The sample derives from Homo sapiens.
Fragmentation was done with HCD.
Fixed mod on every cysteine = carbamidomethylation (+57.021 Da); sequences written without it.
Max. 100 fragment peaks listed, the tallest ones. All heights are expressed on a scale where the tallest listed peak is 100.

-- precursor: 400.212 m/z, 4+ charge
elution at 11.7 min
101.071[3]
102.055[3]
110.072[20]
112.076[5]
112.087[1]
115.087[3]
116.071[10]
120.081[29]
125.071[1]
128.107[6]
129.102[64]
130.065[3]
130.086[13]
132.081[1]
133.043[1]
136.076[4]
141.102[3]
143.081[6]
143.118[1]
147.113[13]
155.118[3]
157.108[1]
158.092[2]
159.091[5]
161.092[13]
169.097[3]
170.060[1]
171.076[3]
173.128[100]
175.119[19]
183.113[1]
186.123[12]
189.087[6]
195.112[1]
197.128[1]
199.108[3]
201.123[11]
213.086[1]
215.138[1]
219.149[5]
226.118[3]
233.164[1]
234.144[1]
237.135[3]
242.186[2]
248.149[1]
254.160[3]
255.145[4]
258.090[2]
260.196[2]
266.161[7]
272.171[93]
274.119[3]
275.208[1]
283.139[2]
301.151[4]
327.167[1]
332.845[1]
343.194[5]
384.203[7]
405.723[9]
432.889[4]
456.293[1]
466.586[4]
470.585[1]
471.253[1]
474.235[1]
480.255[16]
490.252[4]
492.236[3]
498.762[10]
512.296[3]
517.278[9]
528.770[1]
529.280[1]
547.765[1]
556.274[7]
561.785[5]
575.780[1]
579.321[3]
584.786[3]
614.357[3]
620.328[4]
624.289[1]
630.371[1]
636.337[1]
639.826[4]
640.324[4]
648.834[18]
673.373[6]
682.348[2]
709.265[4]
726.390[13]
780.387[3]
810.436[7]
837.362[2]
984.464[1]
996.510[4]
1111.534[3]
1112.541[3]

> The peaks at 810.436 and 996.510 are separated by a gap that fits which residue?
The match is tryptophan (W): gap 186.074, residue mass 186.079.

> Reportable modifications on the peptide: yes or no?
No, none to report.

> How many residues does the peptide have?
Its length is 13 residues.

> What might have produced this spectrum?
TSLGKDWHRPCLK
Probability: 99%

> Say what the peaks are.
129.102 (y1-18), 110.072 (H immonium), 648.834 (y10(2+)), 130.086 (y1-17), 161.092 (a2), 147.113 (y1), 498.762 (y7(2+)), 405.723 (y6(2+)), 517.278 (y4), 556.274 (y8(2+)), 810.436 (y6), 189.087 (b2), 673.373 (y5), 159.091 (W immonium), 432.889 (y10(3+)), 301.151 (int(GKD)), 620.328 (y9(2+)), 640.324 (y10-17(2+)), 490.252 (y7-17(2+)), 996.510 (y7), 639.826 (y10-18(2+)), 1112.541 (y8 13C), 1111.534 (y8), 171.076 (b2-18), 260.196 (y2), 242.186 (y2-18), 112.087 (R-17 immonium), 133.043 (C(cam) immonium), 470.585 (y11(3+)), 547.765 (y8-17(2+)), 332.845 (y7(3+))

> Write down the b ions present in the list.
b2.